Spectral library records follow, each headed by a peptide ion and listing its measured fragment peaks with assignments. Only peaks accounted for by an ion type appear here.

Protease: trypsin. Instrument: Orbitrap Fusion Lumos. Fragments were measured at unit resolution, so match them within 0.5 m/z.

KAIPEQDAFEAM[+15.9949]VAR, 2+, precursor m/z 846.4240
175.15/81 "y1"
182.10/14 "b2-H2O"
183.16/35 "b2-NH3"
200.20/22 "b2"
246.13/14 "y2"
285.32/25 "a3"
295.25/67 "b3-H2O"
313.23/100 "b3"
411.34/20 "y7-H2O²⁺"
511.25/25 "a5"
568.31/59 "y10-H2O²⁺"
690.45/44 "y12²⁺"
839.46/14 "y7"
910.44/24 "y8"
1025.43/16 "y9"
1153.58/16 "y10"
1379.68/33 "y12"
Match probability: 99%

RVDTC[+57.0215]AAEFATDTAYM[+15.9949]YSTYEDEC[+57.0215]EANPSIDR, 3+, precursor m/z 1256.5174
120.10/5 "Imm-F"
136.12/12 "Imm-Y"
175.26/15 "y1"
290.19/22 "y2"
371.07/8 "b3"
403.19/9 "y3"
490.38/6 "y4"
587.35/100 "y5"
588.35/6 "y5 iso1"
632.29/5 "b5"
701.27/30 "y6"
702.07/4 "y6 iso1"
703.34/8 "b6"
719.86/10 "b13²⁺"
772.34/15 "y7"
774.41/14 "b7"
836.87/7 "b15²⁺"
875.46/3 "a8"
901.38/11 "y8"
903.41/35 "b8"
904.45/3 "b8 iso1"
1050.48/21 "b9"
1061.36/11 "y9"
1121.56/19 "b10"
1190.58/5 "y10"
1222.54/4 "b11"
1305.57/6 "y11"
1509.68/3 "b14"
Match probability: 90%
Also possible: RVDTC[+57.0215]AAEFATDTAYM[+15.9949]YSTYEDEC[+57.0215]EANPSVER | 10%

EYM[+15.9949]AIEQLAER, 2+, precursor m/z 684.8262
136.20/3 "Imm-Y"
175.21/13 "y1"
265.21/21 "a2"
275.17/4 "b2-H2O"
293.27/7 "b2"
304.23/10 "y2"
358.21/9 "y3-NH3"
375.29/20 "y3"
376.25/5 "y3 iso1"
422.17/100 "b3-H2O"
423.12/7 "b3-H2O iso1"
440.20/14 "b3"
488.34/16 "y4"
493.19/34 "b4-H2O"
494.15/3 "b4-H2O iso1"
511.24/7 "b4"
538.83/4 "y9²⁺"
598.36/2 "y5-H2O"
599.35/4 "y5-NH3"
606.27/6 "b5-H2O"
616.37/29 "y5"
617.33/2 "y5 iso1"
727.41/7 "y6-H2O"
745.39/99 "y6"
746.36/10 "y6 iso1"
858.50/46 "y7"
859.47/5 "y7 iso1"
911.51/3 "y8-H2O"
912.48/4 "y8-NH3"
929.53/58 "y8"
930.59/8 "y8 iso1"
1076.59/8 "y9"
Match probability: 99%